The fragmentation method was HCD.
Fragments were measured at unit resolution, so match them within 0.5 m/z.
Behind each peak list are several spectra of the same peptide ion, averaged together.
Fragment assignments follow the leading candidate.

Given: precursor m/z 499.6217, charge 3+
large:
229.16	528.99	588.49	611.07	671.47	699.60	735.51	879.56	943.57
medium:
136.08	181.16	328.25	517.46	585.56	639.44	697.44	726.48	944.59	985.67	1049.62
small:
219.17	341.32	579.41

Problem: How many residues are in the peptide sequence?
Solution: Its length is 14 residues.

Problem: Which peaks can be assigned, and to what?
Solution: 517.46 is y_5; 588.49 is y_6 +A; 735.51 is y_7 +M[+15.9949]; 943.57 is y_9 +AH; 528.99 is y_10++ +I; 585.56 is y_11++ +L; 699.60 is y_13++ +LD; 328.25 is b_3 +VLD; 944.59 is y_9 isotope

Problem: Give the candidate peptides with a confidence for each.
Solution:
* VLDLIAHM[+15.9949]ALVSAK (confidence 99%)

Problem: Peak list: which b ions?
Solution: b3.

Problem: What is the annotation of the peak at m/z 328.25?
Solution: Assignment for m/z 328.25: b_3, i.e. the first 3 residues (VLD), charge 1+.

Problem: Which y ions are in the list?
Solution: y5, y6, y7, y9, y10, y11 and y13.